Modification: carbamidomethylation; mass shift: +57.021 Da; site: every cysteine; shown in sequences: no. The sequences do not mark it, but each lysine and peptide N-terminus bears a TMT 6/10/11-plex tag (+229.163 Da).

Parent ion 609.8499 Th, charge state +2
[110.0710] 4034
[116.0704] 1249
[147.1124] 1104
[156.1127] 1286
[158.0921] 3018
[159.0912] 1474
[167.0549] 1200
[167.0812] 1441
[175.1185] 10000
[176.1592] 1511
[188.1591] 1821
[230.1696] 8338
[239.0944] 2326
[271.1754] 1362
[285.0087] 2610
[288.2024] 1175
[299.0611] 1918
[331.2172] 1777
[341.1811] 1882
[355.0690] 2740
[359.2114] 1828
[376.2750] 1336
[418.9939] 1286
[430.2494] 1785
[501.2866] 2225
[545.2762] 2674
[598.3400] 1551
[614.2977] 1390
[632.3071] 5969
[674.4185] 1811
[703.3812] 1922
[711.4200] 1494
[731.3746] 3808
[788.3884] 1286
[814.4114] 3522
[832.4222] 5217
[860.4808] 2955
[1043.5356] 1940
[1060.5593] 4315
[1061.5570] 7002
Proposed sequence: EGESVTVLR, very high
Modified residues: only the fixed ones | Monoisotopic mass: 1217.6819 Da | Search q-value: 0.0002 | Source protein: RelA-associated inhibitor (PPP1R13L, Q8WUF5) | Species: Homo sapiens | Order not fixed by the main ion series: G2-E3
Fragment matches:
175.1185: y1
288.2024: y2
674.4185: y6
860.4808: y8
359.2114: b1
545.2762: b3
632.3071: b4
731.3746: b5
832.4222: b6
158.0921: y1-NH3
271.1754: y2-NH3
614.2977: b4-H2O
814.4114: b6-H2O
331.2172: a1
703.3812: a5
230.1696: intact tag

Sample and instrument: The biological source of the sample is Homo sapiens. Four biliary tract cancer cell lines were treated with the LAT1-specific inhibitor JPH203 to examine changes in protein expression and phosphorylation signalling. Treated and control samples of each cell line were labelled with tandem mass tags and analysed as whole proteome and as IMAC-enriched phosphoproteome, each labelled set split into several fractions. The proteins were cleaved with trypsin. The peptides were measured on Q Exactive.